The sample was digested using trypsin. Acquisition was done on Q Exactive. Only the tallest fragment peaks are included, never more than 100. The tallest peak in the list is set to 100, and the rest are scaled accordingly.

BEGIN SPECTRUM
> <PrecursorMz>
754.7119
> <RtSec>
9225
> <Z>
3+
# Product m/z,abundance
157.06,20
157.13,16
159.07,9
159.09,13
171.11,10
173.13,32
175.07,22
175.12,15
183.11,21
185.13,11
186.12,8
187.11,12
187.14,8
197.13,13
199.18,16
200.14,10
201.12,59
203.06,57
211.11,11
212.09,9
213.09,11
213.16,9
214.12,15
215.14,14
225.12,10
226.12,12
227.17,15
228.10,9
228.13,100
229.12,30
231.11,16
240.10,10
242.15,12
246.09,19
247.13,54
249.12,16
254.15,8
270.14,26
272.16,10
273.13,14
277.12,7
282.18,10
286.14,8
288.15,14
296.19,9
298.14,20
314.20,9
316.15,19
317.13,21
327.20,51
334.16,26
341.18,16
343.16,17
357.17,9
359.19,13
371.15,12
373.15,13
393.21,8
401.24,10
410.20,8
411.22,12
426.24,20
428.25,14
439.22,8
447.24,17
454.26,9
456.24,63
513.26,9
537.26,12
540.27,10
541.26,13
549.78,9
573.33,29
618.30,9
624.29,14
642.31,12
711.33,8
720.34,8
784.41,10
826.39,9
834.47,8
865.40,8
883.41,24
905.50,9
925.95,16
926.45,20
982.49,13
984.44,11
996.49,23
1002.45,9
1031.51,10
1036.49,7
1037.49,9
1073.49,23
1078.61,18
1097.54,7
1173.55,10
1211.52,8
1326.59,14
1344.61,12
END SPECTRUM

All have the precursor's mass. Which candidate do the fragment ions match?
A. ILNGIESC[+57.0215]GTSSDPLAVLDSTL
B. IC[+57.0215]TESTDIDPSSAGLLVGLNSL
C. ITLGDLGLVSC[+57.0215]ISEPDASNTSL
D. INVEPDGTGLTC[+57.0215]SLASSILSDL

Selected: D, INVEPDGTGLTC[+57.0215]SLASSILSDL.

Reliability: secure
Assigned peaks: a2 at 200.14, b2-17 at 211.11, b2 at 228.13, y2-18 at 229.12, y2 at 247.13, TGL-18 internal at 254.15, SSI-18 internal at 270.14, TGL internal at 272.16, SSI internal at 288.15, SIL-18 internal at 296.19, SIL internal at 314.20, y3-18 at 316.15, b3 at 327.20, y3 at 334.16, NVE internal at 343.16, SLAS internal at 359.19, PDGT internal at 371.15, SSIL internal at 401.24, a4 at 428.25, b4-17 at 439.22, y4 at 447.24, b4 at 456.24, PDGTGL internal at 541.26, b8 at 826.39, b9-18 at 865.40, b9 at 883.41, b10 at 996.49, b11 at 1097.54, b13-18 at 1326.59, b13 at 1344.61